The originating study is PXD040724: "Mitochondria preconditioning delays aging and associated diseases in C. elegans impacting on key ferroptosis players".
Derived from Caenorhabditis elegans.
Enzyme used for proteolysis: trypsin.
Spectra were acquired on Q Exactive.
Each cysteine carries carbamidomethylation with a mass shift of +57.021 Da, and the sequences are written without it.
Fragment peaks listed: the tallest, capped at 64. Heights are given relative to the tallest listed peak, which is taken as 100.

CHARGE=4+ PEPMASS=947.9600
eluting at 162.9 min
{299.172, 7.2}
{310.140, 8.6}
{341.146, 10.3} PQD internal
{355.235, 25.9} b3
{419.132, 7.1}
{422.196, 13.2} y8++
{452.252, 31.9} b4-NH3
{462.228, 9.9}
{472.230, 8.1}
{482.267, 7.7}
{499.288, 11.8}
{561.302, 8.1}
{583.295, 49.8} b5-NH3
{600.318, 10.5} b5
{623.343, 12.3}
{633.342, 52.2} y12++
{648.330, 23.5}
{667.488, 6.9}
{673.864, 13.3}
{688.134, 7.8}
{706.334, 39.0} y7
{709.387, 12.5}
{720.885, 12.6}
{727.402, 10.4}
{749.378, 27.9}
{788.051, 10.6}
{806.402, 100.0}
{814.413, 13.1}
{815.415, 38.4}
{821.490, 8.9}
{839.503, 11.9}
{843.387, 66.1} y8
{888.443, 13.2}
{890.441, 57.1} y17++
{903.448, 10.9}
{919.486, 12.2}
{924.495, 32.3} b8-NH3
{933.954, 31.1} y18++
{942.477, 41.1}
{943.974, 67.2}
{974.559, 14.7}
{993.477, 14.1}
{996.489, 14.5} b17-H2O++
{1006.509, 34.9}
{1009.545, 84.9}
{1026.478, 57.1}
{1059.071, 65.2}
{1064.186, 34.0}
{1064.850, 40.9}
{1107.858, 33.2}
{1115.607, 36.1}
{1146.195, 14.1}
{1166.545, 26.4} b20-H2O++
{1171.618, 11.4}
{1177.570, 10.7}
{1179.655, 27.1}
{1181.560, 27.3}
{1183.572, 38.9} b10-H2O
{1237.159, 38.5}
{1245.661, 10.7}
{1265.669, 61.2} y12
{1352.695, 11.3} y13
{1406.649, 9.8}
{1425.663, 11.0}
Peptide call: QLLNMIDLMENIHEEVSPQDSSPILVHCSAGVGR (prob. 0.60); something else (prob. 0.40)
Neutral mass: 3787.811 Da